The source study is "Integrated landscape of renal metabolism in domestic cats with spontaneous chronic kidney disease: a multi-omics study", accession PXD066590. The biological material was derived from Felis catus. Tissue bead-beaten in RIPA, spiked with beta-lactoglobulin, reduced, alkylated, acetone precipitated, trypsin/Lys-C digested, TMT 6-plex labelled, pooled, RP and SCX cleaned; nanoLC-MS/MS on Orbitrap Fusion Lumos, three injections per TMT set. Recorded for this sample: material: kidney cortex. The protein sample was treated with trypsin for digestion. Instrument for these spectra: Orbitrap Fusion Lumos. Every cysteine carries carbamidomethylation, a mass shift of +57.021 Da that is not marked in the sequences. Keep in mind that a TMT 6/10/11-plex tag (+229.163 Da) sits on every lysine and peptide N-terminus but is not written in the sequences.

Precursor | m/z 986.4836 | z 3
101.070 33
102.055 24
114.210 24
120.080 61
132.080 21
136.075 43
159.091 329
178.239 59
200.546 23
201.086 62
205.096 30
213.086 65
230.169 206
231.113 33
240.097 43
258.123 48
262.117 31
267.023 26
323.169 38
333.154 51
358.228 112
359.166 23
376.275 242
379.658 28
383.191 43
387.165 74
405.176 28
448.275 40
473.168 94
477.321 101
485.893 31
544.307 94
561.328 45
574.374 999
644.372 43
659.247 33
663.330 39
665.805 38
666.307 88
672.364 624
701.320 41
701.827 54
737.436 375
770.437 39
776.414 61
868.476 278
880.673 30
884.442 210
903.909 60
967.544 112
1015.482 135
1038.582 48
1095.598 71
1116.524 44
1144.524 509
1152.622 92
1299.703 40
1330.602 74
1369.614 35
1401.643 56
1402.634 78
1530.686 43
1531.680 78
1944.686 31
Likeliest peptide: QWQPDMEWAEQFGGAVMYPTK, 99%
Chemical formula: C130[13C]8H199N29[15N]2O37S2 | Theoretical neutral mass: 2956.4294 Da | Precursor error: -0.1 ppm | Matched intensity: 84% | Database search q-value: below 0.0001
Marked peaks: imm(Q) = 101.07, imm(E) = 102.06, imm(F) = 120.08, imm(Y) = 136.08, imm(W) = 159.09, internal AE = 201.09, internal FG = 205.10, internal PD = 213.09, cleaved tag = 230.17, internal WA = 258.12, internal FGG = 262.12, internal QFG = 333.15, b1+ = 358.23, y1+ = 376.28, internal EWA = 387.17, internal EQF = 405.18, internal PDME = 473.17, y2+ = 477.32, b2+ = 544.31, y3+ = 574.37, a3+ = 644.37, internal PDMEW = 659.25, b3+ = 672.36, y4+ = 737.44, y5+ = 868.48, b5+ = 884.44, y6+ = 967.54, b6+ = 1015.48, y7+ = 1038.58, y8+ = 1095.60, a7+ = 1116.52, b7+ = 1144.52, y9+ = 1152.62, y10+ = 1299.70, b8+ = 1330.60, b9+ = 1401.64, b10+ = 1530.69, b10+ iso1 = 1531.68